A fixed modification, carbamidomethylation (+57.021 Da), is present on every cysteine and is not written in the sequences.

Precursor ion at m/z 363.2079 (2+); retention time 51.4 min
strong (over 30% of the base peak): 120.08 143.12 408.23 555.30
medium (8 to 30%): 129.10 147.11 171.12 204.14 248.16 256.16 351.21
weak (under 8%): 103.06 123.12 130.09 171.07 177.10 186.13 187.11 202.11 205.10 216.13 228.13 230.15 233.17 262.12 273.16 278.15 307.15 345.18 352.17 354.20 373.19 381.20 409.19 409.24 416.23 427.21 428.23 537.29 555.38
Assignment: GLFGFGK
Match confidence: toss-up, 50%
Also possible: GIFGFGK [toss-up, 50%]
Peaks accounted for, assuming the first:
  143.12 a2
  555.30 y5
  120.08 imm F
  408.23 y4
  204.14 y2
  351.21 y3
  171.12 b2
  129.10 y1-H2O
  147.11 y1
  186.13 y2-H2O
  278.15 y5^2+
  205.10 internal-FG
  130.09 y1-NH3
  177.10 internal-FG-CO
  352.17 internal-FGF
  262.12 internal-GFG
  187.11 y2-NH3
  354.20 precursor-H2O^2+

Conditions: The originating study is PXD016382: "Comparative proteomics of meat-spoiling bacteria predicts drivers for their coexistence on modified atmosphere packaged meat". Sample details: material: bacterial cells; medium: meat simulation medium; time: exponential growth phase. Digestion: trypsin. MS/MS on Q Exactive HF-X, fragmentation by HCD.